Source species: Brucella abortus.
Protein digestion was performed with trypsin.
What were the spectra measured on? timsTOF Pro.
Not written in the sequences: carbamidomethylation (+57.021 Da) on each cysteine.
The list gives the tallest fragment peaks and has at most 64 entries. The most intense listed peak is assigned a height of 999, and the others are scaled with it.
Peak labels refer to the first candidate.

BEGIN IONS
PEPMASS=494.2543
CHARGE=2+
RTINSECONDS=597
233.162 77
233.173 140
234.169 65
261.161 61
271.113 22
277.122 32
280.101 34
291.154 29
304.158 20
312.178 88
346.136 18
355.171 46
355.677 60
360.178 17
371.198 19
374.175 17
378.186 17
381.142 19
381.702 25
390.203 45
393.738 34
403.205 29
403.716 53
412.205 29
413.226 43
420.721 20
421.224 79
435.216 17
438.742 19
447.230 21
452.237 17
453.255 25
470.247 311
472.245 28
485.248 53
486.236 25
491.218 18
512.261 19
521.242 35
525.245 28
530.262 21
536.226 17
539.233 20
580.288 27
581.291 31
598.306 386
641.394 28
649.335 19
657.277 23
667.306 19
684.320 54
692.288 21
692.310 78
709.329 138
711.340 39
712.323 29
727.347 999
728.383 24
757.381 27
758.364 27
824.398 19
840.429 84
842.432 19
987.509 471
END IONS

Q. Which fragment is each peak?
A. 312.18 -> y2 +HR; 413.23 -> y3 +T; 470.25 -> y4 +G; 598.31 -> y5 +Q; 727.35 -> y6 +E; 840.43 -> y7 +I; 420.72 -> y7++; 261.16 -> b2 +FI; 390.20 -> b3 +E; 452.24 -> y4-H2O; 355.17 -> y6-H2O++; 412.21 -> y7-NH3++; 233.16 -> a2; 485.25 -> p-H2O++

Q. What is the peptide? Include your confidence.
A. FIEQGTHR
Probability: 0.99

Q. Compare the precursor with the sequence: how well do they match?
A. Error in ppm: +0.7 (calculated m/z 494.2540).

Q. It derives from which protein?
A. Hypothetical conserved protein (BruAb2_0394, Q578W1), residues 45 to 52.

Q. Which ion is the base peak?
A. m/z 727.347 is y6: the last 6 residues (EQGTHR), charge 1+.